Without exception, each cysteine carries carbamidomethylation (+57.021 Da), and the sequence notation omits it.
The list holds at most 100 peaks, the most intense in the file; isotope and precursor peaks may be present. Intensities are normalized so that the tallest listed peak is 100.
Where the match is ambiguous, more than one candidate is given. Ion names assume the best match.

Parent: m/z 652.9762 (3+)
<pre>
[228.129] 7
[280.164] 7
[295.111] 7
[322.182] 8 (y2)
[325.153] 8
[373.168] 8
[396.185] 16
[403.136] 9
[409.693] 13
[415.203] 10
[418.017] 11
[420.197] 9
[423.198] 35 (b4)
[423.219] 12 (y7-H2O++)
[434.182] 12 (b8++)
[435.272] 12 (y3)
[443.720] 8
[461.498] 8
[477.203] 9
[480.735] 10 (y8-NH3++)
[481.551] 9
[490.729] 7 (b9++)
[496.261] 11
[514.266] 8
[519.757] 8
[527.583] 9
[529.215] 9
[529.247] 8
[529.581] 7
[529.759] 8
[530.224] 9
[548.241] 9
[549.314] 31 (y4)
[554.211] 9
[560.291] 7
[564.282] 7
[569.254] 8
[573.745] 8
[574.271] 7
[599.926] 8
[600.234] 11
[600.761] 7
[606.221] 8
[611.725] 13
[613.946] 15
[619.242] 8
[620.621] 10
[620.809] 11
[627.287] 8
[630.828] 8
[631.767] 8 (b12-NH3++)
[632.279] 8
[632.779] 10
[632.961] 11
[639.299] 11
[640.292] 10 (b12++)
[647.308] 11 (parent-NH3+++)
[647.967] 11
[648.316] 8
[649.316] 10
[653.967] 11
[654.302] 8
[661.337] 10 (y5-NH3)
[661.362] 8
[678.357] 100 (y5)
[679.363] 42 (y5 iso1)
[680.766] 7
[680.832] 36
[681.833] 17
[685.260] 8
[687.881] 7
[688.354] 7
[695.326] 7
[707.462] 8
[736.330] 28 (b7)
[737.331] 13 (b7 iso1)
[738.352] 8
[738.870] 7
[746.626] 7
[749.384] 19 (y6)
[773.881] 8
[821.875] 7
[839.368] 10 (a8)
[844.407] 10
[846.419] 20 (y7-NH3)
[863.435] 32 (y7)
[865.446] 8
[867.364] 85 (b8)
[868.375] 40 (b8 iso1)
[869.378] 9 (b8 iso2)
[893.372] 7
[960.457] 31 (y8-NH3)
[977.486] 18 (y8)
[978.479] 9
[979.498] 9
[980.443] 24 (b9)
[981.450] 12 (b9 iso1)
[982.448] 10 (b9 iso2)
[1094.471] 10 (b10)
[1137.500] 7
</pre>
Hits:
#1 GEVHPSEMINNAENLFR - high
From protein: DNA-dependent protein kinase catalytic subunit (PRKDC, P78527); Residues: 182-198; Protein's organism: Homo sapiens; Measured neutral mass: 1955.907 Da; Cleavage: one end was not made by the enzyme

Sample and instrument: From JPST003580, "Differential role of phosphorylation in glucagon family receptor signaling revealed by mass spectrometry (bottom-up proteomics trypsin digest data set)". Sample species: Homo sapiens. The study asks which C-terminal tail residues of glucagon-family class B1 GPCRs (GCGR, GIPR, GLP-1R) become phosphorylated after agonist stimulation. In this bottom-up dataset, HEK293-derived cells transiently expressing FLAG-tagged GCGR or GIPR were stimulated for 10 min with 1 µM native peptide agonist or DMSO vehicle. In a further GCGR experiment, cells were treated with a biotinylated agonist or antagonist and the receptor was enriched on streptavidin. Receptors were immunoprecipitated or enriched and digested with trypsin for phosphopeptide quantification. Experimental condition: strain: FreeStyle 293-F; material: cells; treatment: vehicle (DMSO); time: 10 min. Protease used: trypsin.